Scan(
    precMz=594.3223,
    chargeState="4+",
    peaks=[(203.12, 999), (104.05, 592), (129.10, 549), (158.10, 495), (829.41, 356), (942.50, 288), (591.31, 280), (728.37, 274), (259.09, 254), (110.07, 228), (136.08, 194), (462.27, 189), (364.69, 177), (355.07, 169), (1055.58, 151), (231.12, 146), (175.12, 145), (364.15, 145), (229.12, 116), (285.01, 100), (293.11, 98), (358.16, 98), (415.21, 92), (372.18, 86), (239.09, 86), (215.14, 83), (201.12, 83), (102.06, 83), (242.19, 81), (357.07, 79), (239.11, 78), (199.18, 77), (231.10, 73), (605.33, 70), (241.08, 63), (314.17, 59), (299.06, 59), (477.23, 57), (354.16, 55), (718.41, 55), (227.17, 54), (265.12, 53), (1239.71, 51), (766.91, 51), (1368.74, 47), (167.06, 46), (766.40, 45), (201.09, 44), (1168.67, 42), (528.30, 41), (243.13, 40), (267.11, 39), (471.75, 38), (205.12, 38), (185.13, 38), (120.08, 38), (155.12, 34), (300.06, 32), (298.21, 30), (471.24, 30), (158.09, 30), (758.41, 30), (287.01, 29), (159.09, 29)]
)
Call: MVEEILKYEALLLTHESSIR - high
Calculated mass: 2373.2614 Da
Share of listed intensity explained: 77%
Cleavages seen: 12 of 19
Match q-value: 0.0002
Precursor neutral mass: 2373.260 Da
Matched peaks: 102.06: immonium E; 104.05: immonium M; 110.07: immonium H; 136.08: immonium Y; 158.09: y1-17; 175.12: y1; 185.13: int(AL); 199.18: int(IL-28); 201.09: int(EA); 201.12: int(SI); 203.12: a2; 215.14: int(LT); 227.17: int(IL); 229.12: int(VE); 231.10: int(EE-28); 231.12: b2; 239.11: int(TH); 241.08: int(EE-18); 242.19: int(LK); 243.13: int(EI); 259.09: int(EE); 265.12: int(YE-28); 267.11: int(HE); 293.11: int(YE); 298.21: int(ALL); 314.17: int(EAL); 354.16: int(EEI-18); 358.16: int(VEE); 364.15: int(YEA); 364.69: y6^2+; 372.18: int(EEI); 415.21: y7^2+; 462.27: y4; 471.24: int(VEEI); 471.75: y8^2+; 477.23: int(YEAL); 528.30: y9^2+; 591.31: y5; 728.37: y6; 766.40: y13^2+; 766.91: y13^2+ M+1; 829.41: y7; 942.50: y8; 1055.58: y9; 1168.67: y10; 1239.71: y11; 1368.74: y12

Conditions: Species sampled: Rattus norvegicus. Digest: trypsin.